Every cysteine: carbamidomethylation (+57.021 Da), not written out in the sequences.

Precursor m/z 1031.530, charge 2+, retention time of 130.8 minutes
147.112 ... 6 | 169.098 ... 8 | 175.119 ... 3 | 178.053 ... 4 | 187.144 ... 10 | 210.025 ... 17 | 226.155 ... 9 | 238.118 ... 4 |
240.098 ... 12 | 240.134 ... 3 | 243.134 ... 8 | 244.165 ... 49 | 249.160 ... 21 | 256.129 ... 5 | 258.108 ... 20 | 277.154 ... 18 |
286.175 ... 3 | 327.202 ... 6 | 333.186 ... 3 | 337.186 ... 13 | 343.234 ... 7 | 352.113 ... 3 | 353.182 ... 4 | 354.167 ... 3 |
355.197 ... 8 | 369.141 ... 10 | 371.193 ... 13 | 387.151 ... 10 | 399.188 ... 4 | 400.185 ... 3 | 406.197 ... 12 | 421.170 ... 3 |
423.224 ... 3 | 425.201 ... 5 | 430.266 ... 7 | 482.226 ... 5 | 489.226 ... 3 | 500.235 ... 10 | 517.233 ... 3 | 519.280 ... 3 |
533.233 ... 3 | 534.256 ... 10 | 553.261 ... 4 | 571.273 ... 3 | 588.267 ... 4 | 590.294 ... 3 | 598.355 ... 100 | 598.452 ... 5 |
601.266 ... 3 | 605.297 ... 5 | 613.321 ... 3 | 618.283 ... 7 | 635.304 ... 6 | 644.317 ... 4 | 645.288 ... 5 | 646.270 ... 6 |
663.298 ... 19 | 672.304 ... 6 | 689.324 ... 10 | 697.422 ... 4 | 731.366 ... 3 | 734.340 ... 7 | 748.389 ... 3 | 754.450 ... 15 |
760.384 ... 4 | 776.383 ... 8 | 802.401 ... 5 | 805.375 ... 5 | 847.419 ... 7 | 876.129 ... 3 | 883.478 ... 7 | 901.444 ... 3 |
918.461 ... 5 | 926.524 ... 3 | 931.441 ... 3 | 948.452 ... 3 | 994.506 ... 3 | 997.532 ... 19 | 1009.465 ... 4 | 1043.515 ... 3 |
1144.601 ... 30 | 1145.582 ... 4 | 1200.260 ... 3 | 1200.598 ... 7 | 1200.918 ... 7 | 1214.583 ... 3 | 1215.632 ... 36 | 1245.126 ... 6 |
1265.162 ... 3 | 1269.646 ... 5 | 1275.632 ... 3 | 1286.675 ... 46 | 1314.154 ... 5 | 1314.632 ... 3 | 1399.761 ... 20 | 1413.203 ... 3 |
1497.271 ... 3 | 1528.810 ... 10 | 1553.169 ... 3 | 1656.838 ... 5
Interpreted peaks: y6 (598.355); y2 (244.165); y13 (1286.675); y12 (1215.632); y11 (1144.601); a2 (249.160); internal EQ (258.108); y14 (1399.761); y10 (997.532); b5 (663.298); b2 (277.154); y8 (754.450); internal LEQ (371.193); b3 (406.197); internal EQ-H2O (240.098); b4 (534.256); internal EQE (387.151); y15 (1528.810); internal EQE-H2O (369.141); internal LEQE (500.235); y2-H2O (226.155); b6 (776.383); internal LE (243.134); internal VPAS (355.197); internal PA (169.098); y4 (430.266); b7 (847.419); y3 (343.234); a5 (635.304); b5-NH3 (646.270); y1 (147.112); b8 (918.461); internal PAS (256.129); b5-H2O (645.288); y13-NH3 (1269.646); internal PAS-H2O (238.118); y7 (697.422); internal LEQ-H2O (353.182); b4-NH3 (517.233); a6 (748.389); internal NEGV (400.185)
Possible identities:
  YLEQEIAAFNEGVPASVPK: high
Formula: C94H144N22O30; Monoisotopic mass: 2061.0419 Da; Intensity explained: 69%; Cleavages seen: 15 of 18; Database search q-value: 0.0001; Measured neutral mass: 2061.045 Da; Residues whose order the peaks leave open: Y1-L2, N10-E11, P14-A15

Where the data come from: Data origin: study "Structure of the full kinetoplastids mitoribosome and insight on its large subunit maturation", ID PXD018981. Species listed for the study: Leishmania tarentolae and Trypanosoma cruzi cruzi. The proteins were cleaved with trypsin. These spectra were measured on Q Exactive.